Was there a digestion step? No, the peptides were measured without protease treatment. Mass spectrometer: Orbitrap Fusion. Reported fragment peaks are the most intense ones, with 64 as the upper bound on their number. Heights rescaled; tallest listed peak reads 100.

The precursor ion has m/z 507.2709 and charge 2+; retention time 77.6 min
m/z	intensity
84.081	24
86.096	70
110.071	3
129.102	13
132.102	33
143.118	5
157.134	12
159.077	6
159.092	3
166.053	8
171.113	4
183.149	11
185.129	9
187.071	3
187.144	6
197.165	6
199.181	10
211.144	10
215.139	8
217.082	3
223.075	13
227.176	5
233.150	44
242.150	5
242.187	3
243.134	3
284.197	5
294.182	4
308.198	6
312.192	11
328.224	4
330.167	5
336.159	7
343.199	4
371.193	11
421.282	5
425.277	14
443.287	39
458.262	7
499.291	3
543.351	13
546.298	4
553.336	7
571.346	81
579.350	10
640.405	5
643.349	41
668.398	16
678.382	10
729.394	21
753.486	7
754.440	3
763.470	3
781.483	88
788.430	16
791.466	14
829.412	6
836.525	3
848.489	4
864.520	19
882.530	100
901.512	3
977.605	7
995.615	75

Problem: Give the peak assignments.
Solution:
- 86.096: immonium L/I
- 157.134: a2
- 159.077: y2-CH4SO
- 166.053: y1
- 185.129: b2
- 223.075: y2
- 242.150: b3
- 284.197: int. ILG
- 308.198: int. PPI
- 336.159: y3
- 343.199: a4
- 371.193: b4
- 421.282: int. PPIL
- 546.298: y5
- 579.350: y6-CH4SO
- 643.349: y6
- 678.382: b7
- 763.470: a8
- 791.466: b8
- 829.412: y8
- 848.489: b9

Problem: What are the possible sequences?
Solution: ALGEPPILGM[Oxidation]
Match probability: 99%
Close rivals: none close
Probably mixed in: KLSEIPLTL/2 at m/z 507.32, with y1 132.102, y2 233.150, b2 242.187, y4 443.287, b4 458.262, b5 571.346, b6 668.398, b7 781.483, b8 882.530